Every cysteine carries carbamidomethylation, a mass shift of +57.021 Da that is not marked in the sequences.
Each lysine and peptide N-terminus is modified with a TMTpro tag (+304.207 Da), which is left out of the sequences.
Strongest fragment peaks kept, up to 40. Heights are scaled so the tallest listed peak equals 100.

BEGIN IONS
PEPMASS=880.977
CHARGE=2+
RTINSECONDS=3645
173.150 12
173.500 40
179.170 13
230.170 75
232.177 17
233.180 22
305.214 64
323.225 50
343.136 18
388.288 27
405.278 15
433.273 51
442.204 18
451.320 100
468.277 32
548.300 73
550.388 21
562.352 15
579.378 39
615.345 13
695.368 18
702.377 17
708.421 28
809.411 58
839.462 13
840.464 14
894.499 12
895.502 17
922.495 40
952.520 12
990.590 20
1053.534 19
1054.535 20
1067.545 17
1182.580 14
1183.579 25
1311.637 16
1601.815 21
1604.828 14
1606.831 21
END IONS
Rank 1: QDFNLMEQK - high
Calculated mass: 1759.9424 Da
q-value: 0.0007
Protein: Beta-adducin (Add2, Q05764)
Protein positions: 43-51
Taxon: Rattus norvegicus
Order taken from the database: none
Peak identities: 305.21 tag ion, 405.28 a1, 433.27 b1, 451.32 y1, 548.30 b2, 562.35 y2-NH3, 579.38 y2, 695.37 b3, 708.42 y3, 809.41 b4, 839.46 y4, 840.46 y4+i, 894.50 a5, 922.50 b5, 1053.53 b6, 1054.54 b6+i, 1182.58 b7

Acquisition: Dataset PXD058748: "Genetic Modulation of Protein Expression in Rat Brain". Material from Rattus norvegicus was analysed. Sample conditions: material: whole brain. Protease used: trypsin. Spectra from Orbitrap Fusion, fragmentation method HCD.